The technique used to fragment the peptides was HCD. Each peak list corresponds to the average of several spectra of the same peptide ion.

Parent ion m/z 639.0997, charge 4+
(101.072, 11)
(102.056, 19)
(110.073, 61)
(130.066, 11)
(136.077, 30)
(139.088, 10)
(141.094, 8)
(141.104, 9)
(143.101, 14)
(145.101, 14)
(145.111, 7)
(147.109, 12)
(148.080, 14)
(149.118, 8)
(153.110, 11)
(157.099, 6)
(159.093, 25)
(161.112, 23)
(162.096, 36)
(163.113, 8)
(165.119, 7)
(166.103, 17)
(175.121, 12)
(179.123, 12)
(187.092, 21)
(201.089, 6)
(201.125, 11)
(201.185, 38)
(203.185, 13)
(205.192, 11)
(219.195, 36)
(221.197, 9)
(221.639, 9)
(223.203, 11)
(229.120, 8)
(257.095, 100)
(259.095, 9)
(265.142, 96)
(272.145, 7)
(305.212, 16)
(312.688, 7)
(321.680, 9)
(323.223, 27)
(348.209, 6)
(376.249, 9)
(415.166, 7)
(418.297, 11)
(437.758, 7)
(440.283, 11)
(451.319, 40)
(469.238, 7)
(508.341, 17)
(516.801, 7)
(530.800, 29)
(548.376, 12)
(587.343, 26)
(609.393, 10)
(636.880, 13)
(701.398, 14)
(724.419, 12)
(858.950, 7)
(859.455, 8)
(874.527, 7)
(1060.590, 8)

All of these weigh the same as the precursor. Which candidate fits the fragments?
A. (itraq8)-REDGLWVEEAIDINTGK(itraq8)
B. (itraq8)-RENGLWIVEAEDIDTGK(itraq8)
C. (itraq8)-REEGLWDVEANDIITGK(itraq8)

(itraq8)-RENGLWIVEAEDIDTGK(itraq8) (B). Matching the b and y ions to the spectrum gives 4 for A, 12 for B and 4 for C.

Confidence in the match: 99%
What each peak is: {"y1": 451.32, "b6++": 530.80, "b7++": 587.34, "imm W": 159.09, "imm E": 102.06, "y2": 508.34, "cleaved tag": 305.21, "b9++": 701.40, "b8++": 636.88, "y4": 724.42, "y3": 609.39, "b6": 1060.59, "b12++ isotope": 859.46, "b5": 874.53, "b12++": 858.95, "b5++": 437.76}